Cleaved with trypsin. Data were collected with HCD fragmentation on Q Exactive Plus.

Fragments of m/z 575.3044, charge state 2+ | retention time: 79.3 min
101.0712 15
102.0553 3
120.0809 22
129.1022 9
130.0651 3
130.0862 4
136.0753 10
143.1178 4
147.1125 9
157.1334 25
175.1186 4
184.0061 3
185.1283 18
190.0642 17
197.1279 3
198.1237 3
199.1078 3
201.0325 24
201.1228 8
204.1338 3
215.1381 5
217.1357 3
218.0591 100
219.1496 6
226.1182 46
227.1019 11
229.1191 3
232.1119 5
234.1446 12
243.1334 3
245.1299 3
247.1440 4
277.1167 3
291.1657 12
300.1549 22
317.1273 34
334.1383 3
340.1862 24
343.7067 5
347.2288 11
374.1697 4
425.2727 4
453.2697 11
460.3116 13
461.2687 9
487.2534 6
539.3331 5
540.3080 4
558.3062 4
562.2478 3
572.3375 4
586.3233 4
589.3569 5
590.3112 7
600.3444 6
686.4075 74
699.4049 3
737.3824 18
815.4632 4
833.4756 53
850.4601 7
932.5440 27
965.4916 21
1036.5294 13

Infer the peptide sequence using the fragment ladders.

For the precursor at m/z 575.3044 in charge state 2+, the neutral mass is 1148.594 Da.

Series: y; read from: C-terminus; start: water plus a proton (19.018):
y1 147.1125: +128.0947 = K
y2 234.1446: +87.0321 = S
y3 347.2288: +113.0842 = L/I
y4 460.3116: +113.0828 = L/I
y5 589.3569: +129.0453 = E
y6 686.4075: +97.0506 = P
y7 833.4756: +147.0681 = F
y8 932.5440: +99.0684 = V
From the last y ion to the whole peptide (MH+): 217.06 = maybe C(+57.02) + G; order not shown

We read the b series from the N-terminus, starting from a proton (1.007):
b2 218.0591: +217.0518 = maybe C(+57.02) + G; order not shown
b3 317.1273: +99.0682 = V

The steps fix <gap 217.0518>VFPELLSK, where a mass stands for residues that they leave open. Read L as L or I.

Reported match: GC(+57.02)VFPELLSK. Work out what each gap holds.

The gap of 217.0518 is GC(+57.02), calculated 217.052.
Its calculated mass is 1148.590 Da, and the precursor gives 1148.594.

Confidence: confident
Labelled peaks: 102.0553 (immonium E), 120.0809 (immonium F), 129.1022 (y1-18), 130.0862 (y1-17), 147.1125 (y1), 190.0642 (a2), 199.1078 (internal PE-28), 201.1228 (internal LS), 215.1381 (internal EL-28), 218.0591 (b2), 219.1496 (internal VF-28), 227.1019 (internal PE), 234.1446 (y2), 243.1334 (internal EL), 245.1299 (internal FP), 247.1440 (internal VF), 317.1273 (b3), 340.1862 (internal PEL), 343.7067 (y6^2+), 347.2288 (y3), 374.1697 (internal FPE), 453.2697 (internal PELL), 460.3116 (y4), 487.2534 (internal FPEL), 589.3569 (y5), 686.4075 (y6), 815.4632 (y7-18), 833.4756 (y7), 932.5440 (y8)